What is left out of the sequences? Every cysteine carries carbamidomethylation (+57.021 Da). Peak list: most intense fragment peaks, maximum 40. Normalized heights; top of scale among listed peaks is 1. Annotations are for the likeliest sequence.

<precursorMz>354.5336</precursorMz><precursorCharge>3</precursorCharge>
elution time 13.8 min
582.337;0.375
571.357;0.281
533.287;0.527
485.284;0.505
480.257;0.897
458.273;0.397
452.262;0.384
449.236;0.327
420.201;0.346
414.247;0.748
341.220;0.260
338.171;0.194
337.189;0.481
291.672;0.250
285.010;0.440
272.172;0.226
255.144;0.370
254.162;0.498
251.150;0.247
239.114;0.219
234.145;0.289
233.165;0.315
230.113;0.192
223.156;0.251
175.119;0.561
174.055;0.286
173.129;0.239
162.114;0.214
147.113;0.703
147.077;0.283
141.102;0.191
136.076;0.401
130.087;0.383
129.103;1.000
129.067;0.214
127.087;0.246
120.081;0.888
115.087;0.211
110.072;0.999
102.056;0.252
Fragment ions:
m/z 175.119: y1
m/z 272.172: y2
m/z 414.247: y4
m/z 485.284: y5
m/z 582.337: y6
m/z 291.672: y6^2
m/z 254.162: b2
m/z 480.257: b4
m/z 255.144: y2-NH3
m/z 452.262: a4
m/z 102.056: imm(E)
Best match: RPPEPAAAPR
Confidence in the match: 99%
Elemental formula: C46H76N16O13 | Error: +1.1 ppm | Matched intensity: 31% | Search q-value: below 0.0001 | Protein: Fibulin-2 (FBLN2, P98095) | Residues: 566-575 | Neutral mass: 1060.579 Da

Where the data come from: organism=Homo sapiens. The digesting enzyme was trypsin. Fragmentation: HCD.